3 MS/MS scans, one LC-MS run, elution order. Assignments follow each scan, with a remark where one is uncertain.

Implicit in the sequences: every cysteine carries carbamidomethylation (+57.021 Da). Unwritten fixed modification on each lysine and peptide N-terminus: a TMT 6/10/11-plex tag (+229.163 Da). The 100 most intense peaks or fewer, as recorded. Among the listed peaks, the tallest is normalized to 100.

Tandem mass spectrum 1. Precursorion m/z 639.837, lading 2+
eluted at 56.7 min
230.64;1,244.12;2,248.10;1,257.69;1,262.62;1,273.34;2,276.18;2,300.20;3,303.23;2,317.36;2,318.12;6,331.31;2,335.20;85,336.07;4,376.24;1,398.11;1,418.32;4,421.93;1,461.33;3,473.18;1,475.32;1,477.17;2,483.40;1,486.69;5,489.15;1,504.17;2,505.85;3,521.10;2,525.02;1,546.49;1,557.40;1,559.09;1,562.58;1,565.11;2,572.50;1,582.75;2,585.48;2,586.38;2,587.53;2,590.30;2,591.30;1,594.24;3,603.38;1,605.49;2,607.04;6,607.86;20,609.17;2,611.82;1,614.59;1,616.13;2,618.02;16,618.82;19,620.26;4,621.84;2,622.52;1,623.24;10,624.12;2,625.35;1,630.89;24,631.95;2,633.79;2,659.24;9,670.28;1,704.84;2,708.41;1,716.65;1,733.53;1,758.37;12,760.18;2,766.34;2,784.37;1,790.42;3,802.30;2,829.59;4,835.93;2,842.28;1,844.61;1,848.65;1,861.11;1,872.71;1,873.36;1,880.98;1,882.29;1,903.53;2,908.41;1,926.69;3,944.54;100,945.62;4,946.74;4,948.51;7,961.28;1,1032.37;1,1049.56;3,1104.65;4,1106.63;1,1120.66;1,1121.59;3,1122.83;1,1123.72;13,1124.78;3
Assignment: unassigned

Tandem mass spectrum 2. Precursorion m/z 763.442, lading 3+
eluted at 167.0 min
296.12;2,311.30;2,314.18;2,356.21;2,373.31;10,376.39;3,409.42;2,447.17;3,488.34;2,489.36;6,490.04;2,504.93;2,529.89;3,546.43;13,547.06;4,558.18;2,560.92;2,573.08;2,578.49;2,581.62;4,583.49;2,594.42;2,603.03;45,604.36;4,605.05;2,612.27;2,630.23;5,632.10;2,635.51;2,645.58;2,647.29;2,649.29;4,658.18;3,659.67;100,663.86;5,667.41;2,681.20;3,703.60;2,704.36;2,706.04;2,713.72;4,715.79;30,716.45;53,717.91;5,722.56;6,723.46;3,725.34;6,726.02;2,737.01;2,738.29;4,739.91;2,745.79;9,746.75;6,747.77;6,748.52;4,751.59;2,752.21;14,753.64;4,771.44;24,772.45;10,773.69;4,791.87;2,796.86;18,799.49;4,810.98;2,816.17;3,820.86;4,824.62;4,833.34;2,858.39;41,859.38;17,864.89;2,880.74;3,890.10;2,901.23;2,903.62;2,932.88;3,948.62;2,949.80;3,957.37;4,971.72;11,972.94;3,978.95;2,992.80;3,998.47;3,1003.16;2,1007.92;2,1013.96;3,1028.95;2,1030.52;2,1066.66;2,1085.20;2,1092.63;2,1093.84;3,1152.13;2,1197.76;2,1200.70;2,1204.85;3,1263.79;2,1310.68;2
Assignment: EAGPLVPVVLLLSPGEDPTR
Assignment confidence: 95%
Annotation:
373.31: y3
488.34: y4
546.43: b9++
603.03: b10++
659.67: b11++
716.45: b12++
771.44: y7
772.45: y7 M+1
796.86: y15++
858.39: y8
859.38: y8 M+1
971.72: y9
992.80: b8
1197.76: y11
1204.85: b10

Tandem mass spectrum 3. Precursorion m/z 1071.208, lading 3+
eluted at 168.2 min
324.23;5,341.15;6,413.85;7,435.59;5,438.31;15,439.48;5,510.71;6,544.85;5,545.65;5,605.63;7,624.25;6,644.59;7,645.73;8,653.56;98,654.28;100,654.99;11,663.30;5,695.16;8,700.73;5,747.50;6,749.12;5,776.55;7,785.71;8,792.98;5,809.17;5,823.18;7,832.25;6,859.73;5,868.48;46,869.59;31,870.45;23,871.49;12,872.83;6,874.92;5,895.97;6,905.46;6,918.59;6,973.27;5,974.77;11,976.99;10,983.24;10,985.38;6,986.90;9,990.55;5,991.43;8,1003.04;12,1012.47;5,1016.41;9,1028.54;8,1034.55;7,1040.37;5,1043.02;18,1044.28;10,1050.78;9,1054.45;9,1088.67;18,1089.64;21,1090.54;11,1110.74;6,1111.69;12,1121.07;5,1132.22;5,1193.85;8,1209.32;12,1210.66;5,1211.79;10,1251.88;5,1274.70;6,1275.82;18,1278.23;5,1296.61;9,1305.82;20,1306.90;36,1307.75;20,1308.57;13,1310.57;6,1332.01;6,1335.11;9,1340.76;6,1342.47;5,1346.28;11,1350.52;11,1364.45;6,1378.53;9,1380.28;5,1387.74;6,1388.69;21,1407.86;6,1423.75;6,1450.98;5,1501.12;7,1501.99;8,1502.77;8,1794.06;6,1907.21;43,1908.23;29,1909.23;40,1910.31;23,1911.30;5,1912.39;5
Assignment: GLDFPDVDWILQYDPPQDPNVFVHR
Assignment confidence: 90%
Annotation:
653.56: y11++
868.48: y7
869.59: y7 M+1
1088.67: b8
1111.69: y9
1274.70: b9
1275.82: y21++
1278.23: b20++
1305.82: y11
1387.74: b10
1450.98: b23++
1907.21: b14
1908.23: b14 M+1

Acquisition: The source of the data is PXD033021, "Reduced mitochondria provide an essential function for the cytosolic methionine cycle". Taxonomy: Paratrimastix pyriformis. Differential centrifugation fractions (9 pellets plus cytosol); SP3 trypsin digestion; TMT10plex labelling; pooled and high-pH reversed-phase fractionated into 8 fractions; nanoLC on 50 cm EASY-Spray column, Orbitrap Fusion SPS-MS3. The sample: material: cells; tmt channels: differential centrifugation subcellular fractions (LOPIT). Proteolytic enzyme: trypsin. Tandem mass spectra were obtained on Orbitrap Fusion by means of CID fragmentation. MS2 resolution: low (0.5 m/z tolerance).